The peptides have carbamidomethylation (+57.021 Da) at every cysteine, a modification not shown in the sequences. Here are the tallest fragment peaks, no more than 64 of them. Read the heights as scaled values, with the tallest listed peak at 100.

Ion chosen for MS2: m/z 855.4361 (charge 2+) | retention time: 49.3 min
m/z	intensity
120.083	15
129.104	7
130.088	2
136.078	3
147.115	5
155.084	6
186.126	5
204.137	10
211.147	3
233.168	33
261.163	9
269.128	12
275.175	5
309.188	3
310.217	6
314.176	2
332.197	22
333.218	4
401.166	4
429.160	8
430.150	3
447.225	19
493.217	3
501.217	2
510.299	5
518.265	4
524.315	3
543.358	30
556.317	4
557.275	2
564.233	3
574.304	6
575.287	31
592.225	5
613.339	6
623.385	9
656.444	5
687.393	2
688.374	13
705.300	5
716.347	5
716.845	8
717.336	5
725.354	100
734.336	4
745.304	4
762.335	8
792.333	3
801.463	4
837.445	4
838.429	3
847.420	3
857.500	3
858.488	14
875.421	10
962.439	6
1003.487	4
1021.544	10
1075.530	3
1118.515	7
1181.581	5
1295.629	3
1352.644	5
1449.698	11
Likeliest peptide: FIPGNCYGLIGAN[Deamidated]GAGK (prob. 99%)
PTMs: deamidation on N13
Monoisotopic mass: 1708.8243 Da
Bonds covered: 15 of 16
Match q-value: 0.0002
Protein: ABC-F family ATPase (CKN69_04110, A0A2R7ZUQ6)
Species: Carnobacterium divergens
Fragment matches: Imm-F = 120.083; y1-H2O = 129.104; y1-NH3 = 130.088; Imm-Y = 136.078; y1 = 147.115; int PG = 155.084; y2-H2O = 186.126; y2 = 204.137; int IP = 211.147; a2 = 233.168; b2 = 261.163; int PGN = 269.128; y3 = 275.175; y4 = 332.197; int PGNC = 429.160; y5 = 447.225; y6 = 518.265; y7 = 575.287; int PGNCY = 592.225; y8 = 688.374; y15-NH3 2+ = 716.845; y15 2+ = 725.354; y9 = 801.463; y10 = 858.488; y11 = 1021.544; y12 = 1181.581; y13 = 1295.629; y14 = 1352.644; y15 = 1449.698

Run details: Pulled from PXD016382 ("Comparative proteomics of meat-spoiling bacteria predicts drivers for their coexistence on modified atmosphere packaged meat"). The peptides result from digestion with trypsin. Acquired on Q Exactive HF-X with HCD.